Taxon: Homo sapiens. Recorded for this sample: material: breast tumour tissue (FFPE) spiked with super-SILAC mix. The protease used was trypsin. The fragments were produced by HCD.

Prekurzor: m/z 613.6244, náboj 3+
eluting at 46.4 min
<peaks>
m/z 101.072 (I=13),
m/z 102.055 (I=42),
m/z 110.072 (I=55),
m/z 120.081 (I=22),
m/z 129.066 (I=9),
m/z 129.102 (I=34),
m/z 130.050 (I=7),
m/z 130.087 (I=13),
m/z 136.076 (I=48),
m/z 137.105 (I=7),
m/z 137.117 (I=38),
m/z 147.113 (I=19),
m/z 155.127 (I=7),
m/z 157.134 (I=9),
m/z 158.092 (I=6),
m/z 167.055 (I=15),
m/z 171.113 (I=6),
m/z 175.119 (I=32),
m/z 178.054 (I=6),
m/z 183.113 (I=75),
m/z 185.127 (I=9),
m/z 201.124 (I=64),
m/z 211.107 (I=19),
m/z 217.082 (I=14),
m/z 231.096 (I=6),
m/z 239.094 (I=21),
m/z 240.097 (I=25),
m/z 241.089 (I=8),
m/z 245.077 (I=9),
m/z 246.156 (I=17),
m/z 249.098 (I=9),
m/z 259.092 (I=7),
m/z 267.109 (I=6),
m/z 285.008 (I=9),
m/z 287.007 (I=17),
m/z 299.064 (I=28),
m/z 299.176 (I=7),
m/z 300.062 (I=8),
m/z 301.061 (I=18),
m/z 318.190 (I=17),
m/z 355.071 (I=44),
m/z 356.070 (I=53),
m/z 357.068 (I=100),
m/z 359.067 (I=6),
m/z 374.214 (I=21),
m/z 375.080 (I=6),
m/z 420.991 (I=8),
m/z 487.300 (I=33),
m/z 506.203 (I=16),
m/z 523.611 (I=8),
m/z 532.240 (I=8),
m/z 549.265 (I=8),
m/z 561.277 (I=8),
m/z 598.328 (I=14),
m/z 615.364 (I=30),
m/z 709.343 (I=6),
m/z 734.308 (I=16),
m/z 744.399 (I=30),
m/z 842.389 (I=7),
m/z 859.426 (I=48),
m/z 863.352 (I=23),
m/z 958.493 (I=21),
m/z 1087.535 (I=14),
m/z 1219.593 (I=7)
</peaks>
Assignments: imm. Q (101.072) | a1 (102.055) | imm. H (110.072) | y1-17 (158.092) | y1 (175.119) | a2 (201.124) | b2-18 (211.107) | y2 (246.156) | y3 (374.214) | y4 (487.300) | y5-17 (598.328) | y5 (615.364) | b6-18 (734.308) | y6 (744.399) | y7 (859.426) | b7-18 (863.352) | y8 (958.493) | y9 (1087.535)
Call: EVEEQHEVN[Deamidated]EQLQAR [0.99]
Calculated mass: 1837.8442 Da; Mass error: +3.9 ppm; Intensity explained: 38%; Cleavages seen: 9 of 14; Source protein: Cingulin (CGN, Q9P2M7); Protein positions: 1134-1148; Protein's organism: Homo sapiens; Observed mass: 1837.851 Da; Residues the ladder does not order: E1-H6